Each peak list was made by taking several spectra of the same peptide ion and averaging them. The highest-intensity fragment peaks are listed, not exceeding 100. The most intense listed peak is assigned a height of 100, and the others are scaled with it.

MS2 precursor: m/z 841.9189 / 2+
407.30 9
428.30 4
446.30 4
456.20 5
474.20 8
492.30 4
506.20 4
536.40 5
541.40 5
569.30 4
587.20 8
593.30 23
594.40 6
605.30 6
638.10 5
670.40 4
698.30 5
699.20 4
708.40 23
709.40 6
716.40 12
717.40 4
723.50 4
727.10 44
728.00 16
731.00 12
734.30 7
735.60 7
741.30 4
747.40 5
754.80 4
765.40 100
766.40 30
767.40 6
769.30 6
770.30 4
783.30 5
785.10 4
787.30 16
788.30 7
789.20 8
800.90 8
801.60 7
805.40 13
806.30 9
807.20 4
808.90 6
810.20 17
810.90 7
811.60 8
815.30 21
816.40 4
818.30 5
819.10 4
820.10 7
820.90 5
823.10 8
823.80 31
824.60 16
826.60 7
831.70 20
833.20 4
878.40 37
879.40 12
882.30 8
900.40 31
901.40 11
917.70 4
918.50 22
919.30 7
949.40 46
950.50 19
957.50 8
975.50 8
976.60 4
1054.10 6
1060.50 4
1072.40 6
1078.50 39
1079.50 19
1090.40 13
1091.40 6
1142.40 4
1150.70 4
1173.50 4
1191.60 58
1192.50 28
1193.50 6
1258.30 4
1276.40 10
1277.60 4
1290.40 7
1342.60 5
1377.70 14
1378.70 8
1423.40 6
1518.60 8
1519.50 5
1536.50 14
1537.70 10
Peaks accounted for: y3 = 407.30 | b5-H2O = 474.20 | b5 = 492.30 | y4 = 536.40 | b6-H2O = 587.20 | y5 = 593.30 | y5 iso1 = 594.40 | b6 = 605.30 | y6 = 708.40 | y6 iso1 = 709.40 | b7-H2O = 716.40 | b7-H2O iso1 = 717.40 | y14-H2O^2+ = 731.00 | b7 = 734.30 | y7-H2O = 747.40 | y7 = 765.40 | y7 iso1 = 766.40 | b8-H2O = 787.30 | b8-H2O iso1 = 788.30 | b8 = 805.40 | y8 = 878.40 | y8 iso1 = 879.40 | b9-H2O = 900.40 | b9-H2O iso1 = 901.40 | b9 = 918.50 | y9 = 949.40 | y9 iso1 = 950.50 | b10-H2O = 957.50 | b10 = 975.50 | b10 iso1 = 976.60 | y10-H2O = 1060.50 | b11-H2O = 1072.40 | y10 = 1078.50 | y10 iso1 = 1079.50 | b11 = 1090.40 | b11 iso1 = 1091.40 | y11-H2O = 1173.50 | y11 = 1191.60 | y11 iso1 = 1192.50 | b13 = 1276.40 | b13 iso1 = 1277.60 | y13 = 1377.70 | y13 iso1 = 1378.70
Leading candidate: M(+15.99)GTSVLEALGDGEFIK, near certain, 99%
PTMs: oxidation on M1 | Molecular formula: C73H119N17O26S | Calculated mass: 1681.8233 Da | Explained intensity: 62% | Organism: Rattus norvegicus

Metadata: Sample source (organism): Rattus norvegicus. Precursors were fragmented using CID. The fragment scans are low resolution (about ±0.5 m/z).